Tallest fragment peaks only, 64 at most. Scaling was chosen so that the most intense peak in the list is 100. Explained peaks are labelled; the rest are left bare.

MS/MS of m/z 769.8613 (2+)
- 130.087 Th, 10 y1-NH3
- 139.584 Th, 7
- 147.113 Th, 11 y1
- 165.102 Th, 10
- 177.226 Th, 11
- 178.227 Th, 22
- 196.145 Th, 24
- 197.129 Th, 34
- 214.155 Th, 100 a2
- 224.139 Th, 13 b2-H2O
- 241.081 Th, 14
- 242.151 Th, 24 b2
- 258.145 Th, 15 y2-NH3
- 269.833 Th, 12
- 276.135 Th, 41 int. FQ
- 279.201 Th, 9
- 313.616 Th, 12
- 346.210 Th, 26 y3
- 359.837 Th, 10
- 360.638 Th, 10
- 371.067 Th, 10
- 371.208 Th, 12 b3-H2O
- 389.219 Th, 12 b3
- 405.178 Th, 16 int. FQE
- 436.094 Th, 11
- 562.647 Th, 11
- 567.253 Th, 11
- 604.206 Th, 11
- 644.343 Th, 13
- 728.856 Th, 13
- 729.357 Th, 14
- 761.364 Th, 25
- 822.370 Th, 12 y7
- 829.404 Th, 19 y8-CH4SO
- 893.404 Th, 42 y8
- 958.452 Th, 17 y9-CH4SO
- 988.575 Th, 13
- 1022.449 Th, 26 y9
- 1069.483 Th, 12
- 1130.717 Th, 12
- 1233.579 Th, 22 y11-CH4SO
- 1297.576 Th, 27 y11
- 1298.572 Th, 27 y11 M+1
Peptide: QIFQEADDM(+15.99)VAQK
Match confidence: almost certain, 99%
Modified residues: oxidation on M9 | Elemental formula: C65H103N17O24S | Calculated monoisotopic mass: 1537.7083 Da | Precursor mass error: -0.1 ppm | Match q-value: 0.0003 | Measured neutral mass: 1537.708 Da | Order not fixed by the main ion series: Q1-I2, D7-V10, A11-Q12

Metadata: The proteins had been digested by trypsin. Instrument used: Orbitrap Fusion Lumos.